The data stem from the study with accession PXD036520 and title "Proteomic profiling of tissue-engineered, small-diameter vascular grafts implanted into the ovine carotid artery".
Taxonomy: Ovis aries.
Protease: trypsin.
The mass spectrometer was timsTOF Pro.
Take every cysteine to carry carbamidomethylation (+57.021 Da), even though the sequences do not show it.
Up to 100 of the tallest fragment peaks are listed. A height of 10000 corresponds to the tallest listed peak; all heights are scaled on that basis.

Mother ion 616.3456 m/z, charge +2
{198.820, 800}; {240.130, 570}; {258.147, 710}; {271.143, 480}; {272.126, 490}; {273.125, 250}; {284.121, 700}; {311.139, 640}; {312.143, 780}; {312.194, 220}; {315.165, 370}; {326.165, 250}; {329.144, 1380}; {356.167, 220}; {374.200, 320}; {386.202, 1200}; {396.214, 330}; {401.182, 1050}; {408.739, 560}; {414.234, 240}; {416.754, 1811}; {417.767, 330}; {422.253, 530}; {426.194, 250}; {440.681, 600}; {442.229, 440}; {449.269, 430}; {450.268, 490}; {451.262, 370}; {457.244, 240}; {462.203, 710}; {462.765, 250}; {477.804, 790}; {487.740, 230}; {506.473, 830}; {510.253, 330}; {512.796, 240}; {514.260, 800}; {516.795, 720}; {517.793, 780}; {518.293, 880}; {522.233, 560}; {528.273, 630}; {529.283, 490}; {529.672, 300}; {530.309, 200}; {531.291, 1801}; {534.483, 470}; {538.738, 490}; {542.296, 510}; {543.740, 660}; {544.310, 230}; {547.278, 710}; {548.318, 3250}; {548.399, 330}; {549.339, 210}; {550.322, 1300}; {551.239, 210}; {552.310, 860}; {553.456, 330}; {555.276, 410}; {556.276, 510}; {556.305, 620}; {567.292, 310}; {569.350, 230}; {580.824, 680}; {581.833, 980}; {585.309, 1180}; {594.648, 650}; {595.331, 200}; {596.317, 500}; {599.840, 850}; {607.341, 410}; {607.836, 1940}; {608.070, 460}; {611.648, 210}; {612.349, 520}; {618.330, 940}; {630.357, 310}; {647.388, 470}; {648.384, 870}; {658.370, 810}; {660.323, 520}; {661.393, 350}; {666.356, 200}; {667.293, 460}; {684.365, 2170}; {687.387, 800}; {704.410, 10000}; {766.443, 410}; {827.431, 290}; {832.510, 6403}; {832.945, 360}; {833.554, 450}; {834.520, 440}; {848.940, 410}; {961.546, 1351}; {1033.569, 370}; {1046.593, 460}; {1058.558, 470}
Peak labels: y3 +LYR at 451.262, y4 +P at 548.318, y5 +V at 647.388, y6 +G at 704.410, y7 +K at 832.510, y7²⁺ at 416.754, y8 +E at 961.546, y9²⁺ +A at 516.795, y10²⁺ +A at 552.310, y11²⁺ +G at 580.824, b4 at 271.143, b6 +EK at 528.273, b7 +G at 585.309, b8 +V at 684.365, b11²⁺ +PLY at 529.283, y4-H2O at 530.309, y4-NH3 at 531.291, y5-NH3 at 630.357, y6-NH3 at 687.387, b7-H2O at 567.292, b8-H2O at 666.356, prec-H2O²⁺ at 607.341, prec-NH3²⁺ at 607.836, int. EK at 258.147, int. AAE at 272.126, int. EKG at 315.165, int. GAAE at 329.144, int. AEKG at 386.202, int. EKGV at 414.234
ID: AGAAEKGVPLYR (0.99)
PTMs: none; Chemical formula: C55H90N16O16; Calculated monoisotopic mass: 1230.6721 Da; Precursor error: +3.7 ppm; Cleavages seen: 10 of 11; Source protein: Enolase 3 (ENO3, A0AC11DZA6); Residues: 127-138; Organism: Ovis aries; Residues whose order the peaks leave open: L10-Y11